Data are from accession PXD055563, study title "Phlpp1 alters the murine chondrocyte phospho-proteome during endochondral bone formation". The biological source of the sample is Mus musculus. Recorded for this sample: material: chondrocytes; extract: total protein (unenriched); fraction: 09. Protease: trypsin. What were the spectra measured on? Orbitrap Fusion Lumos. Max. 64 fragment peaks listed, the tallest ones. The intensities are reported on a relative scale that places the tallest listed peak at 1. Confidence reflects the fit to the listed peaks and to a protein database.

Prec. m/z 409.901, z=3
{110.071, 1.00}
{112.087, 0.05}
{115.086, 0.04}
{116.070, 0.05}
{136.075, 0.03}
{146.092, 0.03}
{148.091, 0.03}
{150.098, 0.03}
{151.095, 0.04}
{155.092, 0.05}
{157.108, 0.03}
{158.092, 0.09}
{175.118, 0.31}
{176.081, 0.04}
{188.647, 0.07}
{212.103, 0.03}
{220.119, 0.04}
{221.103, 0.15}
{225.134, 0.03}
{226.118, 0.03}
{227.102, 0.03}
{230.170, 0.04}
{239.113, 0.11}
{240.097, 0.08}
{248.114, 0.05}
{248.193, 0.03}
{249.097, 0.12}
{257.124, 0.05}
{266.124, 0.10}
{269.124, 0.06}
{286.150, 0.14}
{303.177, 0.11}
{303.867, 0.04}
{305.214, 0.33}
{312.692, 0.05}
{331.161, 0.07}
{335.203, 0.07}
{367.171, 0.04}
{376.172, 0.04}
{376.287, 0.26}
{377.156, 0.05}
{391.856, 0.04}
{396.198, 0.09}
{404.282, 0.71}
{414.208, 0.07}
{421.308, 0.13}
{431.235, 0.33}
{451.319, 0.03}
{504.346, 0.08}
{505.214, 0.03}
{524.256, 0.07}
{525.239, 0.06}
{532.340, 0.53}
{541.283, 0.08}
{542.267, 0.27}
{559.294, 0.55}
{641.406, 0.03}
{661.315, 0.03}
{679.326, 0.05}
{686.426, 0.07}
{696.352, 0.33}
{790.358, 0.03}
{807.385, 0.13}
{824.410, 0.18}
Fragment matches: immonium H = 110.071; immonium R-17 = 112.087; y1-18 = 157.108; y1-17 = 158.092; y1 = 175.118; int. QQ = 257.124; int. QH = 266.124; y2-17 = 286.150; y2 = 303.177; intact tag = 305.214; b3(2+) = 335.203; a1 = 376.287; b1 = 404.282; y3-17 = 414.208; y3 = 431.235; a2 = 504.346; b2 = 532.340; y4-18 = 541.283; y4-17 = 542.267; y4 = 559.294; a3 = 641.406; y5-17 = 679.326; y5 = 696.352; y6-17 = 807.385; y6 = 824.410
Hits: {"[+304.2071]-VQHQQQR": "99%"}
Modified residues: a TMTpro tag on the N-terminus
Elemental formula: C45[13C]7H87N17[15N]2O15
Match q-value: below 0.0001
Protein match: INO80 complex subunit D (Ino80d, Q66JY2)
Taxon: Mus musculus
Neutral mass: 1226.681 Da
Order not shown by the fragments: none